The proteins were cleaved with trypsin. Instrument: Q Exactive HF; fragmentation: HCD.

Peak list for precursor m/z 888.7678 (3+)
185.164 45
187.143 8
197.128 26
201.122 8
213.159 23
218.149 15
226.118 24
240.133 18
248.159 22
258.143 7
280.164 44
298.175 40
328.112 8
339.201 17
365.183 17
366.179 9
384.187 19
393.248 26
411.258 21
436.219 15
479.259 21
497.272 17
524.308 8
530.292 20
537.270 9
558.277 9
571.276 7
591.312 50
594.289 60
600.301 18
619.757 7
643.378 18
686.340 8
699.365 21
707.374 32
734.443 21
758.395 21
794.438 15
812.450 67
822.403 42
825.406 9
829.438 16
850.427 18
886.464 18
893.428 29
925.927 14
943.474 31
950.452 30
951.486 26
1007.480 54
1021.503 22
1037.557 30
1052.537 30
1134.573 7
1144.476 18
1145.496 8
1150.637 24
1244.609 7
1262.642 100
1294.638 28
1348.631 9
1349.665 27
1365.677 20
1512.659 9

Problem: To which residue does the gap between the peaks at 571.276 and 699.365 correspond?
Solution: Spacing 128.089 -> lysine (K), residue mass 128.095.

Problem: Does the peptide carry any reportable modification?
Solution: Yes, specifically oxidation on M25.

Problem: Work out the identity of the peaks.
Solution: a2 at 185.164 | y2-NH3 at 201.122 | b2 at 213.159 | y2 at 218.149 | int(PGA) at 226.118 | int(LPGA) at 339.201 | y3 at 365.183 | y4 at 436.219 | y6-CH4SO at 530.292 | y5 at 537.270 | b5 at 571.276 | y6 at 594.289 | y7-CH4SO at 643.378 | b6 at 699.365 | y7 at 707.374 | y8-CH4SO at 758.395 | b7-H2O at 794.438 | b7 at 812.450 | y8 at 822.403 | y9-CH4SO at 829.438 | y10-CH4SO at 886.464 | y9 at 893.428 | y11-CH4SO at 943.474 | y10 at 950.452 | y11 at 1007.480 | b10 at 1037.557 | b11 at 1150.637

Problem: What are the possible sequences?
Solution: VLEDNKLPGAICSLTCGGADIGTAM(+15.99)AK
P(correct): 90%

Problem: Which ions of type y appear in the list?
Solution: y2, y3, y4, y5, y6, y7, y8, y9, y10 and y11.

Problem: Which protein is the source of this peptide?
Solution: Alpha-aminoadipic semialdehyde dehydrogenase (ALDH7A1, P49419), residues 237 to 263.

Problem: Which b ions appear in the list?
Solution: b2, b5, b6, b7, b10 and b11.

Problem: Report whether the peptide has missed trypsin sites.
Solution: 1 missed, following K6.